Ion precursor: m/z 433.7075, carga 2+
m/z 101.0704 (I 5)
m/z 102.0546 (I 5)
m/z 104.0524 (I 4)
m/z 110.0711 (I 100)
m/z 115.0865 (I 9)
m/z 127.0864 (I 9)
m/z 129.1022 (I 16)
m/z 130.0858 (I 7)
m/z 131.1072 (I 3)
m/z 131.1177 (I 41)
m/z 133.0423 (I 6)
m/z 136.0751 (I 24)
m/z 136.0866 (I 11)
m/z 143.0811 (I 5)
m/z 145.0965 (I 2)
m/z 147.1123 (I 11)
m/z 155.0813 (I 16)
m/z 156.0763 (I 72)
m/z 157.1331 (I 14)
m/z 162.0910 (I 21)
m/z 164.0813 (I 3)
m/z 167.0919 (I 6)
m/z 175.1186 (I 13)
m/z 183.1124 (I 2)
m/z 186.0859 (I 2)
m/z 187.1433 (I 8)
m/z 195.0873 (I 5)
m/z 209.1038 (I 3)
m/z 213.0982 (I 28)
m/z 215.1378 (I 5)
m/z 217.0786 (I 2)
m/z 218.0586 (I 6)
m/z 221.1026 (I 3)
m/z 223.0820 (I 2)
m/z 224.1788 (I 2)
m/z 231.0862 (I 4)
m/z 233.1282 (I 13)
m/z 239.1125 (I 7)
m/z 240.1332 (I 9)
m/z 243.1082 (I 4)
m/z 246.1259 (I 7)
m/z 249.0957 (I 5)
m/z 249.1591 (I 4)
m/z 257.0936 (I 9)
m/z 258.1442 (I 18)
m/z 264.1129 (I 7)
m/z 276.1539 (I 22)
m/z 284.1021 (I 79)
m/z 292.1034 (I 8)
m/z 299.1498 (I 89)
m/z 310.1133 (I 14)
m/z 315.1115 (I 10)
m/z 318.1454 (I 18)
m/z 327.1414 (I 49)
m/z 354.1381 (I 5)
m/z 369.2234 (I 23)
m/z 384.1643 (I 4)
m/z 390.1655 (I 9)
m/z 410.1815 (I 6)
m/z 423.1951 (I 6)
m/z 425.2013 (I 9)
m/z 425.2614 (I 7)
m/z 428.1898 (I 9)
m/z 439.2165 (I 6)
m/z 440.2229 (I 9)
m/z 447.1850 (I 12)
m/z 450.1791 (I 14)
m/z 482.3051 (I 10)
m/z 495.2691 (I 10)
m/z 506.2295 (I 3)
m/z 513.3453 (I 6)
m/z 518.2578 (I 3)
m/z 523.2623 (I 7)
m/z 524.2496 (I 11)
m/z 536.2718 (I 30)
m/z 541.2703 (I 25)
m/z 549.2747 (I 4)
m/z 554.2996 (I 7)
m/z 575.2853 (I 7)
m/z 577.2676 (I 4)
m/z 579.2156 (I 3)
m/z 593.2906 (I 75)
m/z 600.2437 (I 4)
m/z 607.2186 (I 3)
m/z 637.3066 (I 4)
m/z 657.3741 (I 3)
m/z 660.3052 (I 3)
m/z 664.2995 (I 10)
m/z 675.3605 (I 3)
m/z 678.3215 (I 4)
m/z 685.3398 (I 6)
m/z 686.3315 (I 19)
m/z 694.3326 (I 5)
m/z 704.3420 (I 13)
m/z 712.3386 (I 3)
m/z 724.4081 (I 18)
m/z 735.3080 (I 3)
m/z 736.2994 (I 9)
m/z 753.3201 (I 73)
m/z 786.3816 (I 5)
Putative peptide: LC[+57.0215]GPYEK
Match confidence: 99%
Mods: carbamidomethylation on C2; Elemental formula: C38H59N9O12S; Precursor error: +0.1 ppm; Matched intensity: 28%; Cleavages seen: 6 of 6; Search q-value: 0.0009; Order not fixed by the main ion series: none
Fragment annotation: {"102.0546": "immonium E", "129.1022": "y_1-H2O", "130.0858": "y_1-NH3", "133.0423": "immonium C(cam)", "136.0751": "immonium Y", "147.1123": "y_1", "246.1259": "a_2", "258.1442": "y_2-H2O", "276.1539": "y_2", "315.1115": "internal C[+57.0215]GP", "318.1454": "internal GPY", "390.1655": "internal PYE", "410.1815": "b_4-H2O", "428.1898": "b_4", "439.2165": "y_3", "447.1850": "internal GPYE", "518.2578": "y_4-H2O", "536.2718": "y_4", "575.2853": "y_5-H2O", "593.2906": "y_5", "735.3080": "y_6-H2O", "736.2994": "y_6-NH3", "753.3201": "y_6"}

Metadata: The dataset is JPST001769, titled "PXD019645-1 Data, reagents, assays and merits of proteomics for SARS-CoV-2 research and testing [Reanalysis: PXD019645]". Protease for the digest: trypsin. The measurements were made on Orbitrap Fusion Lumos.